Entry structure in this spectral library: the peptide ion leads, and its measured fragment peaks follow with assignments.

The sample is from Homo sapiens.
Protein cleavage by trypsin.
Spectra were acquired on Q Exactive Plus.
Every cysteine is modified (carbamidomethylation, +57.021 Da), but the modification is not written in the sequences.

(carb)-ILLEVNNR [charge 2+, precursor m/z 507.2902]
m_z=744.396; RelativeIntensity=999; ann=y6 | m_z=631.312; RelativeIntensity=918; ann=y5 | m_z=129.102; RelativeIntensity=757; ann=a1 | m_z=157.096; RelativeIntensity=692; ann=b1 | m_z=502.271; RelativeIntensity=560; ann=y4
m_z=857.480; RelativeIntensity=539; ann=y7 | m_z=270.180; RelativeIntensity=456; ann=b2 | m_z=199.180; RelativeIntensity=240; ann=internal LL-CO | m_z=403.204; RelativeIntensity=123; ann=y3 | m_z=152.056; RelativeIntensity=114
m_z=227.175; RelativeIntensity=109; ann=internal LL | m_z=175.118; RelativeIntensity=106; ann=y1 | m_z=386.176; RelativeIntensity=102; ann=y3-NH3 | m_z=243.133; RelativeIntensity=102; ann=internal LE | m_z=613.299; RelativeIntensity=80; ann=y5-H2O
m_z=272.133; RelativeIntensity=58; ann=y2-NH3 | m_z=383.261; RelativeIntensity=34; ann=b3 | m_z=369.149; RelativeIntensity=29 | m_z=289.160; RelativeIntensity=26; ann=y2 | m_z=352.124; RelativeIntensity=22
m_z=120.081; RelativeIntensity=22 | m_z=356.216; RelativeIntensity=21; ann=internal LLE | m_z=215.138; RelativeIntensity=19; ann=internal LE-CO | m_z=225.160; RelativeIntensity=17 | m_z=240.688; RelativeIntensity=13
m_z=170.351; RelativeIntensity=13 | m_z=136.061; RelativeIntensity=13
Confidence: 0.90

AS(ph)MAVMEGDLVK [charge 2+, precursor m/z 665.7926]
m_z=791.395; RelativeIntensity=999; ann=y7 | m_z=890.464; RelativeIntensity=581; ann=y8 | m_z=343.142; RelativeIntensity=369; ann=b4-H3PO4 | m_z=961.498; RelativeIntensity=369; ann=y9 | m_z=272.105; RelativeIntensity=359; ann=b3-H3PO4
m_z=244.111; RelativeIntensity=351 | m_z=300.100; RelativeIntensity=343 | m_z=660.355; RelativeIntensity=325; ann=y6 | m_z=531.315; RelativeIntensity=276; ann=y5 | m_z=229.063; RelativeIntensity=244
m_z=1189.556; RelativeIntensity=235 | m_z=442.211; RelativeIntensity=226; ann=b5-H3PO4 | m_z=201.069; RelativeIntensity=220 | m_z=414.215; RelativeIntensity=185 | m_z=147.112; RelativeIntensity=157; ann=y1
m_z=136.065; RelativeIntensity=154 | m_z=152.057; RelativeIntensity=143 | m_z=315.147; RelativeIntensity=143 | m_z=359.264; RelativeIntensity=129; ann=y3 | m_z=196.107; RelativeIntensity=128
m_z=399.168; RelativeIntensity=116 | m_z=433.138; RelativeIntensity=114; ann=internal MEGD | m_z=246.181; RelativeIntensity=98; ann=y2 | m_z=267.144; RelativeIntensity=97 | m_z=366.214; RelativeIntensity=96
m_z=546.219; RelativeIntensity=90 | m_z=130.085; RelativeIntensity=89; ann=y1-NH3 | m_z=617.296; RelativeIntensity=81 | m_z=645.287; RelativeIntensity=81 | m_z=371.172; RelativeIntensity=81
m_z=153.067; RelativeIntensity=75 | m_z=286.138; RelativeIntensity=62; ann=internal GDL | m_z=549.288; RelativeIntensity=61 | m_z=514.250; RelativeIntensity=60 | m_z=248.159; RelativeIntensity=55
m_z=216.041; RelativeIntensity=54 | m_z=120.081; RelativeIntensity=54 | m_z=302.096; RelativeIntensity=50; ann=internal EGD | m_z=175.119; RelativeIntensity=50 | m_z=532.208; RelativeIntensity=47
Confidence: 0.99

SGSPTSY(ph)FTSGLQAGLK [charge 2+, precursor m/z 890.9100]
m_z=775.365; RelativeIntensity=999; ann=y14++ | m_z=1021.567; RelativeIntensity=866; ann=y10 | m_z=874.495; RelativeIntensity=751; ann=y9 | m_z=1351.626; RelativeIntensity=700; ann=y12 | m_z=773.450; RelativeIntensity=685; ann=y8
m_z=686.418; RelativeIntensity=435; ann=y7 | m_z=1264.597; RelativeIntensity=403; ann=y11 | m_z=388.254; RelativeIntensity=374; ann=y4 | m_z=317.217; RelativeIntensity=317; ann=y3 | m_z=516.313; RelativeIntensity=279; ann=y5
m_z=766.358; RelativeIntensity=257; ann=y14-H2O++ | m_z=171.112; RelativeIntensity=255; ann=internal GL | m_z=1452.674; RelativeIntensity=243; ann=y13 | m_z=268.129; RelativeIntensity=234; ann=internal SPT-H2O | m_z=129.102; RelativeIntensity=226; ann=y1-H2O
m_z=199.107; RelativeIntensity=220; ann=internal PT | m_z=809.875; RelativeIntensity=200; ann=y15-H2O++ | m_z=147.112; RelativeIntensity=191; ann=y1 | m_z=511.160; RelativeIntensity=179 | m_z=181.097; RelativeIntensity=161; ann=internal PT-H2O
m_z=120.081; RelativeIntensity=145; ann=Imm-F | m_z=200.139; RelativeIntensity=142 | m_z=499.287; RelativeIntensity=142; ann=y5-NH3 | m_z=1030.506; RelativeIntensity=129 | m_z=412.181; RelativeIntensity=128; ann=b5-H2O
m_z=152.056; RelativeIntensity=125 | m_z=529.167; RelativeIntensity=116; ann=internal PTSY(ph) | m_z=136.070; RelativeIntensity=110 | m_z=185.093; RelativeIntensity=108; ann=internal SP | m_z=175.119; RelativeIntensity=106
m_z=331.067; RelativeIntensity=102; ann=internal SY(ph) | m_z=228.133; RelativeIntensity=99 | m_z=600.345; RelativeIntensity=98 | m_z=260.196; RelativeIntensity=94; ann=y2 | m_z=250.118; RelativeIntensity=91
m_z=201.118; RelativeIntensity=90 | m_z=286.138; RelativeIntensity=87; ann=internal SPT | m_z=713.432; RelativeIntensity=84 | m_z=529.307; RelativeIntensity=83 | m_z=145.060; RelativeIntensity=79; ann=b2
Confidence: 0.99

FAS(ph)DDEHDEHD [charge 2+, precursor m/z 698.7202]
m_z=540.677; RelativeIntensity=999; ann=y9-H3PO4++ | m_z=152.057; RelativeIntensity=783 | m_z=649.728; RelativeIntensity=707; ann=prec-H3PO4++ | m_z=120.081; RelativeIntensity=656; ann=Imm-F | m_z=650.324; RelativeIntensity=561
m_z=136.062; RelativeIntensity=560 | m_z=576.196; RelativeIntensity=557; ann=y10-H3PO4++ | m_z=382.135; RelativeIntensity=407; ann=y3-H2O | m_z=554.676; RelativeIntensity=341 | m_z=271.102; RelativeIntensity=324; ann=y2
m_z=1080.350; RelativeIntensity=284; ann=y9-H3PO4 | m_z=272.171; RelativeIntensity=264 | m_z=652.227; RelativeIntensity=259; ann=y5 | m_z=460.164; RelativeIntensity=237 | m_z=810.252; RelativeIntensity=230
m_z=191.118; RelativeIntensity=229; ann=a2 | m_z=531.671; RelativeIntensity=215 | m_z=288.133; RelativeIntensity=201; ann=b3-H3PO4 | m_z=1011.331; RelativeIntensity=196; ann=y8 | m_z=899.316; RelativeIntensity=194; ann=b8-H3PO4
m_z=569.215; RelativeIntensity=189 | m_z=474.160; RelativeIntensity=186 | m_z=483.164; RelativeIntensity=186 | m_z=896.305; RelativeIntensity=186; ann=y7 | m_z=681.212; RelativeIntensity=185
m_z=175.119; RelativeIntensity=185 | m_z=583.212; RelativeIntensity=178; ann=b10-H3PO4++ | m_z=400.145; RelativeIntensity=178; ann=y3 | m_z=219.112; RelativeIntensity=165; ann=b2 | m_z=515.171; RelativeIntensity=165; ann=y4
m_z=641.222; RelativeIntensity=153 | m_z=267.108; RelativeIntensity=144; ann=internal EH | m_z=229.118; RelativeIntensity=130 | m_z=253.093; RelativeIntensity=127; ann=y2-H2O | m_z=763.259; RelativeIntensity=124; ann=y6-H2O
m_z=129.102; RelativeIntensity=120 | m_z=221.102; RelativeIntensity=108 | m_z=600.266; RelativeIntensity=108 | m_z=330.058; RelativeIntensity=107 | m_z=592.215; RelativeIntensity=97
Confidence: 0.99